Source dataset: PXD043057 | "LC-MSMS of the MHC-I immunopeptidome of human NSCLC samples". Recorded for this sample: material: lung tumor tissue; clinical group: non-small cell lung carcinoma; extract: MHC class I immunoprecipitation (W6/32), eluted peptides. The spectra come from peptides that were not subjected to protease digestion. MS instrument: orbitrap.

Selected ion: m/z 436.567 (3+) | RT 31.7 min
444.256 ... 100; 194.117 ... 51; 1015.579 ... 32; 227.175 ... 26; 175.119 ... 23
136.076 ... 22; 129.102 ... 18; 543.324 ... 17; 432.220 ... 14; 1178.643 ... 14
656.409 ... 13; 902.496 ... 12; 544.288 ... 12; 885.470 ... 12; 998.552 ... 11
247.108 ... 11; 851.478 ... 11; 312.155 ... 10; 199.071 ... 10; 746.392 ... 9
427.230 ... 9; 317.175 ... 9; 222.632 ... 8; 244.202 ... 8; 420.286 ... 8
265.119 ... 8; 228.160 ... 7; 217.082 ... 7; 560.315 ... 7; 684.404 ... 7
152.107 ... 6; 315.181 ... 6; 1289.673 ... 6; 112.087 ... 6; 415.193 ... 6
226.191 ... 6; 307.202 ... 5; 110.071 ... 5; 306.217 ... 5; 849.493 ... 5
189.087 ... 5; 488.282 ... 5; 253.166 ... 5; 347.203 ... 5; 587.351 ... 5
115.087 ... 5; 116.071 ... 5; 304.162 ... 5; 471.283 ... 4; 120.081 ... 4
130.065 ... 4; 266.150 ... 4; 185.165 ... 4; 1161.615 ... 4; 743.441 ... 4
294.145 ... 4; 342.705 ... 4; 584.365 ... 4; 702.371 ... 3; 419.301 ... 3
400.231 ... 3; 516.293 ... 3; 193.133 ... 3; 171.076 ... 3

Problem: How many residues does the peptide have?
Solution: 9 residues.

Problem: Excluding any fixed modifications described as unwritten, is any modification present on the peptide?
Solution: None to report.

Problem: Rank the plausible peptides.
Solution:
* EYLRWKQER | almost certain

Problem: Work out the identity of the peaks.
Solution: 1015.58: y7; 175.12: y1; 136.08: imm Y; 432.22: y3; 1178.64: y8; 902.50: y6; 544.29: b4-H2O; 885.47: y6-NH3; 998.55: y7-NH3; 746.39: y5; 265.12: a2; 560.32: y4; 112.09: imm R-NH3; 415.19: y3-NH3; 304.16: y2; 471.28: int RWK; 1161.62: y8-NH3; 584.37: int LRWK

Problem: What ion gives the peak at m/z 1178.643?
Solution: The m/z 1178.643 peak is y8, meaning the last 8 residues (YLRWKQER), charge 1+.

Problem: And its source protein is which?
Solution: Coiled-coil domain-containing protein 9 (CCDC9, Q9Y3X0), residues 263 to 271.